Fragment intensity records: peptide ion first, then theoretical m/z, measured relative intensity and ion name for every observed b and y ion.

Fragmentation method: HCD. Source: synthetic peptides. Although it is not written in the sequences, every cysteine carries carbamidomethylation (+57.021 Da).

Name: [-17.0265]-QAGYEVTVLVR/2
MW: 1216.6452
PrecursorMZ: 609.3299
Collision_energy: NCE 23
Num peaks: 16
175.119 15 y1
240.098 13 b3
274.187 15 y2
387.271 33 y3
403.161 37 b4
486.340 18 y4
489.785 3 y8^2
518.295 2 y9^2
532.204 49 b5
587.388 100 y5
631.272 17 b6
686.456 67 y6
732.320 7 b7
815.499 43 y7
831.388 2 b8
944.472 3 b9

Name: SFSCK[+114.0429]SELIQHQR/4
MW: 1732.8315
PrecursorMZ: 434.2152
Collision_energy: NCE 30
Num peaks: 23
175.119 14 y1
220.622 7 y3^2
235.108 31 b2
284.651 6 y4^2
303.178 28 y2
322.140 3 b3
341.193 20 y5^2
397.735 29 y6^2
418.230 2 y9^3
440.236 73 y3
462.257 14 y7^2
471.574 7 y10^3
500.584 23 y11^3
505.773 56 y8^2
549.607 3 y12^3
568.295 100 y4
626.841 27 y9^2
681.379 39 y5
706.857 7 y10^2
750.373 4 y11^2
794.463 14 y6
923.506 7 y7
1010.538 9 y8

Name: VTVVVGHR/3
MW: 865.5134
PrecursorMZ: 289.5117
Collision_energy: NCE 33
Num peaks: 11
156.593 4 y2^2
175.119 69 y1
185.103 3 y3^2
201.123 42 b2
234.638 3 y4^2
300.192 2 b3
312.178 10 y2
369.199 69 y3
468.268 100 y4
567.336 90 y5
666.405 3 y6

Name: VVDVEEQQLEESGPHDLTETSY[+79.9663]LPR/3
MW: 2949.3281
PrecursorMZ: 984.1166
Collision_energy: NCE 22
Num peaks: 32
199.144 37 b2
272.172 8 y2
314.171 37 b3
413.239 31 b4
542.282 30 b5
628.285 5 y4
671.325 18 b6
706.316 5 y11^2
754.843 23 y12^2
783.353 54 y13^2
799.383 18 b7
816.365 7 y6
826.869 35 y14^2
891.391 40 y15^2
927.442 21 b8
945.408 8 y7
952.947 7 b17^2
955.912 48 y16^2
1003.471 7 b18^2
1012.454 56 y17^2
1040.526 24 b9
1046.455 10 y8
1067.992 39 b19^2
1076.483 33 y18^2
1140.513 41 y19^2
1169.568 8 b10
1205.034 65 y20^2
1269.555 100 y21^2
1298.611 12 b11
1319.089 14 y22^2
1376.603 97 y23^2
1385.643 8 b12